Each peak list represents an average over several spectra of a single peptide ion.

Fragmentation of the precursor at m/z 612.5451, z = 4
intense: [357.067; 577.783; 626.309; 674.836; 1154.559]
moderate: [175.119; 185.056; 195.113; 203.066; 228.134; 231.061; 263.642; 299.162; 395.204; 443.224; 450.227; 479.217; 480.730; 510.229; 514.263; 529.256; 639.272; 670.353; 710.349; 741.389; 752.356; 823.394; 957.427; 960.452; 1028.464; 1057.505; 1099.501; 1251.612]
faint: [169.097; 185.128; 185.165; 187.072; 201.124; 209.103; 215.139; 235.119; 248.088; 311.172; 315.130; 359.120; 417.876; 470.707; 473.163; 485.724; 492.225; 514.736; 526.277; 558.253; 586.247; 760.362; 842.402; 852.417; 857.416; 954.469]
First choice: DDQGGLKQDAAPPPPHAIEDGYR
Chance of being right: 99%
Other possibilities: none close
Elemental formula: C105H159N31O37
Calculated monoisotopic mass: 2446.1513 Da
Share of listed intensity explained: 81%
Protein match: Uncharacterized protein YdeI (ydeI, P31130)
Residues: 20-42
Taxon: Escherichia coli
Interpreted peaks: 175.12 is y1 | 395.20 is y3 | 510.23 is y4 | 639.27 is y5 | 752.36 is y6 | 823.39 is y7 | 960.45 is y8 | 480.73 is y8(2+) | 1057.51 is y9 | 529.26 is y9(2+) | 1154.56 is y10 | 577.78 is y10(2+) | 1251.61 is y11 | 626.31 is y11(2+) | 417.88 is y11(3+) | 674.84 is y12(2+) | 450.23 is y12(3+) | 710.35 is y13(2+) | 231.06 is b2 | 359.12 is b3 | 473.16 is b5 | 586.25 is b6 | 842.40 is b8 | 957.43 is b9 | 479.22 is b9(2+) | 1028.46 is b10 | 514.74 is b10(2+) | 1099.50 is b11 | 492.23 is y4-H2O | 470.71 is b9-NH3(2+) | 203.07 is a2 | 558.25 is a6 | 169.10 is int AP | 185.13 is int AI | 187.07 is int DA | 195.11 is int PP | 209.10 is int HA | 228.13 is int GGL | 235.12 is int PH | 315.13 is int QDA | 443.22 is int KQDA | 526.28 is int PPPPH

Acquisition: Sample from Escherichia coli. These are HCD spectra.